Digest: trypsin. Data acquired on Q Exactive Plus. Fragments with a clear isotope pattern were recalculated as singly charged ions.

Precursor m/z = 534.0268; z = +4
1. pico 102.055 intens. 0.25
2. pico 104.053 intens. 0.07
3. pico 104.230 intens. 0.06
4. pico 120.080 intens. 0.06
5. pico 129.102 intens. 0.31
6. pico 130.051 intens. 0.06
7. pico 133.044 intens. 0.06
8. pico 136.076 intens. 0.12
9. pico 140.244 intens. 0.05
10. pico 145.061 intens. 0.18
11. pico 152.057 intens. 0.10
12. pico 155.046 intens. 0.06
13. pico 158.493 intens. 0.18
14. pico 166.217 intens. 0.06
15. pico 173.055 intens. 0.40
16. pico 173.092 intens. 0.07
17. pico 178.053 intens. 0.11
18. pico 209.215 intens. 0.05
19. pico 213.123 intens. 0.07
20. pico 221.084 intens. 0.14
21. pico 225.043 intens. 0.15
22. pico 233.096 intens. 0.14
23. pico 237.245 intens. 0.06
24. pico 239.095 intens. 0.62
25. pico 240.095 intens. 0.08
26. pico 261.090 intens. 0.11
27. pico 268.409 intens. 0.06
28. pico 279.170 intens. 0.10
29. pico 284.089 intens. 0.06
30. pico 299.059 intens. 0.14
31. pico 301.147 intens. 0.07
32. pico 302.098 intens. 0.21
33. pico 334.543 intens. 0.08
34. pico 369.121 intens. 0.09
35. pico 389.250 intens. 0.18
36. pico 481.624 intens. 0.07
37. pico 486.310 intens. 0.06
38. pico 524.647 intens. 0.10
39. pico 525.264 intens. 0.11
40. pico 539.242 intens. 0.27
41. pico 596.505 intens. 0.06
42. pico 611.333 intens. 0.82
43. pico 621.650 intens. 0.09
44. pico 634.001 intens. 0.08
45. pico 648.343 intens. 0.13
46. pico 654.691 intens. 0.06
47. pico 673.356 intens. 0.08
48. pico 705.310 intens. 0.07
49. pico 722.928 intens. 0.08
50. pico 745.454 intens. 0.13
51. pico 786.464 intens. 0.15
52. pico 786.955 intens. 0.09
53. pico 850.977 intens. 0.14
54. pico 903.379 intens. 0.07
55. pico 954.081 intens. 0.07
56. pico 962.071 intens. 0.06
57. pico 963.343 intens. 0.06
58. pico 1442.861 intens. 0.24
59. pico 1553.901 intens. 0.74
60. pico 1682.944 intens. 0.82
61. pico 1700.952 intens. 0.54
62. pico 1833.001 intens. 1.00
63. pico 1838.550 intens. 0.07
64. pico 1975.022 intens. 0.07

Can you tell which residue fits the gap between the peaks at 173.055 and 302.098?
The peaks are 129.043 apart, matching glutamate (E) with residue mass 129.043.

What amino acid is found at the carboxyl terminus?
R, arginine.

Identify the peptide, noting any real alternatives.
DGEMEESKQQLIDKLLTR
Chance of being right: 0.99
Competing matches: none found

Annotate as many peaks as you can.
389.25 → y3
745.45 → y6
486.31 → y8++
1442.86 → y12
481.62 → y12+++
786.46 → y13++
524.65 → y13+++
1700.95 → y14
850.98 → y14++
611.33 → y15+++
673.36 → y17+++
173.06 → b2
302.10 → b3
1553.90 → y13-H2O
1682.94 → y14-H2O
155.05 → b2-H2O
284.09 → b3-H2O
145.06 → a2
233.10 → int EM-CO
261.09 → int EM
102.06 → Imm-E
104.05 → Imm-M